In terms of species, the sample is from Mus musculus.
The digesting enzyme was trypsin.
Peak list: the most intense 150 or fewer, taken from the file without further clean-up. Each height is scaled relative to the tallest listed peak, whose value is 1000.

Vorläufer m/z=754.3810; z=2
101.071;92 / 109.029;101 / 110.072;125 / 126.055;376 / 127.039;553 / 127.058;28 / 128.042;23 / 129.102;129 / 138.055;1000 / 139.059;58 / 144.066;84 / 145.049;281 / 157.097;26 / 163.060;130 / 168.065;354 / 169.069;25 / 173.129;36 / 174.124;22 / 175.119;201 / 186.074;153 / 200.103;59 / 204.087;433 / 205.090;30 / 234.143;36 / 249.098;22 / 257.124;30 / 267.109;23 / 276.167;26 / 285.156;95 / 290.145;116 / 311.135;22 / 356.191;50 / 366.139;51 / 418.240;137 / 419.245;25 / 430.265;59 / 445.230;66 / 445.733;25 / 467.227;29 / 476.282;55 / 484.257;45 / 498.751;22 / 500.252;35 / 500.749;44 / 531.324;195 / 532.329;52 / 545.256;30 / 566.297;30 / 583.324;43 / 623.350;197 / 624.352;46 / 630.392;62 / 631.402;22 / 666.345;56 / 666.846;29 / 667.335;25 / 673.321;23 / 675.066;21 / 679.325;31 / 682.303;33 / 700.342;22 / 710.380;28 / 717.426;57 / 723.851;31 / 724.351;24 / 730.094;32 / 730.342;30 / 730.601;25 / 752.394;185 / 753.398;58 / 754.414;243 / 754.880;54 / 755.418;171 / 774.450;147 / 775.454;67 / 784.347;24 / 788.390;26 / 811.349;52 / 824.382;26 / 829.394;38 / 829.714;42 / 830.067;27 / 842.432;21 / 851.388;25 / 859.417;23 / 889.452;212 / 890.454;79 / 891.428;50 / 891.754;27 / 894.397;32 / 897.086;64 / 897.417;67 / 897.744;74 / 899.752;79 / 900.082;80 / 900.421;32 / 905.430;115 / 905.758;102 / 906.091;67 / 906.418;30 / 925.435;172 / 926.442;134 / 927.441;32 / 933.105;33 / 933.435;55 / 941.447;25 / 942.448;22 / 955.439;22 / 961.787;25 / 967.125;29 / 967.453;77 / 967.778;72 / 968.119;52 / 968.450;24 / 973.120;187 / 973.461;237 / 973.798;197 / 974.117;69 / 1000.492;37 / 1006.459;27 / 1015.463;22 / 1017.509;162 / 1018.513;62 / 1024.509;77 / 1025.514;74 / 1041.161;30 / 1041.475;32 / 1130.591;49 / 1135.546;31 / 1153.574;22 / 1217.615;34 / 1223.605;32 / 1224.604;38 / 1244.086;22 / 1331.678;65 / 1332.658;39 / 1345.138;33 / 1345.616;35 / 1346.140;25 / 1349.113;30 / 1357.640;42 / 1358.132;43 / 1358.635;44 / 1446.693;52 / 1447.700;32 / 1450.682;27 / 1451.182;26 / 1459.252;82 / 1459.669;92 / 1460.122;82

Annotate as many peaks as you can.
175.119 = y1 +R, 290.145 = y2 +D, 418.240 = y3 +K, 531.324 = y4 +L, 630.392 = y5 +V, 717.426 = y6 +S, 774.450 = y7 +G, 925.435 = y8 +C(triox), 1024.509 = y9 +V, 1223.605 = y11 +AQ, 157.097 = b2 +VG, 285.156 = b3 +Q, 356.191 = b4 +A, 484.257 = b5 +Q, 583.324 = b6 +V, 1135.546 = y10-NH3, 467.227 = b5-NH3, 566.297 = b6-NH3, 129.102 = a2, 101.071 = imm. Q, 419.245 = y3 isotope, 532.329 = y4 isotope, 775.454 = y7 isotope, 926.442 = y8 isotope, 927.441 = y8 2nd isotope, 1025.514 = y9 isotope, 1224.604 = y11 isotope

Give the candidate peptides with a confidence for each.
VGQAQVC(triox)GSVLKDR, highly likely

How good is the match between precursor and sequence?
A theoretical m/z of 754.3803 puts the error at +0.9 ppm.

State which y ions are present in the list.
y1, y2, y3, y4, y5, y6, y7, y8, y9 and y11.

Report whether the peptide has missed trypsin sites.
Missed cleavages: 1; C-terminal to K12.

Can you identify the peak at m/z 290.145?
m/z 290.145 = y2; the last 2 residues (DR), charge 1+.